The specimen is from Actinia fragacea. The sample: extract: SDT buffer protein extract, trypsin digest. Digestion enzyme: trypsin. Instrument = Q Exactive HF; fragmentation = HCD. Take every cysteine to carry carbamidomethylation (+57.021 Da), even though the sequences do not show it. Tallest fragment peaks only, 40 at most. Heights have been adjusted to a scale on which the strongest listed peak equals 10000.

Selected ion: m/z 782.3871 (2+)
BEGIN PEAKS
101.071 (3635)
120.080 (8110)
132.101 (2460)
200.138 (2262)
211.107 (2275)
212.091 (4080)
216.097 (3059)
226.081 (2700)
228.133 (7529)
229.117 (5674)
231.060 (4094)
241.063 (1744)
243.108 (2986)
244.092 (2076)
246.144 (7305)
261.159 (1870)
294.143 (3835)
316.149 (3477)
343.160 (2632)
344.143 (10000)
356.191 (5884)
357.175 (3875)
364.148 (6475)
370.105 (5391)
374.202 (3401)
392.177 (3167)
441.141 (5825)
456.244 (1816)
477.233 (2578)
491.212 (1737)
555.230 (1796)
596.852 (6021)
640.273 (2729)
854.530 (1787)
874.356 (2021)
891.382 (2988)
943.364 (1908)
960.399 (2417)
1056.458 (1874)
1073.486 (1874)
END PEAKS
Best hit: DDLFNTNASIVQNL
Assignment confidence: 99%
Molecular formula: C67H106N18O25 | Calculated mass: 1562.7577 Da | Precursor mass error: +1.3 ppm | Share of listed intensity explained: 59% | Cleavages seen: 7 of 13 | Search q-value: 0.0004 | Protein: Malate dehydrogenase (LOC116287870, A0A6P8H4G2) | Residues: 116-129 | Order taken from the database: N5-A8, S9-V11
Peak labels: b3 = 344.143; Imm-F = 120.080; y2-H2O = 228.133; y2 = 246.144; y3-H2O = 356.191; y2-NH3 = 229.117; b2 = 231.060; y3-NH3 = 357.175; Imm-Q = 101.071; a3 = 316.149; y3 = 374.202; internal-NT = 216.097; b8 = 891.382; internal-QN = 243.108; y1 = 132.101; b9-H2O = 960.399; b8-NH3 = 874.356; b10-H2O = 1073.486; internal-LF = 261.159; y4-NH3 = 456.244; b4 = 491.212